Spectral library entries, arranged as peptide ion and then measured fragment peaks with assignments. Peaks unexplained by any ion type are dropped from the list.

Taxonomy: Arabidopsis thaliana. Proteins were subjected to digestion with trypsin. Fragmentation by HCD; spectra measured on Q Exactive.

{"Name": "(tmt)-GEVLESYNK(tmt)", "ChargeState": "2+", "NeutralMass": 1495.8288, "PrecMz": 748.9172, "mz": [136.08, 230.17, 376.28, 388.24, 416.23, 487.31, 490.31, 515.30, 628.38, 653.38, 739.90, 740.40, 757.43, 844.46, 869.46, 982.54, 1007.51], "rel": [7, 100, 39, 8, 26, 12, 10, 20, 26, 9, 10, 30, 23, 9, 10, 14, 9], "label": ["immonium Y", "tag ion", "y1", "a2", "b2", "a3", "y2", "b3", "b4", "y3", "precursor-H2O^2", "y4", "b5", "b6", "y5", "y6", "b7"]}
Confidence: very strong, 99%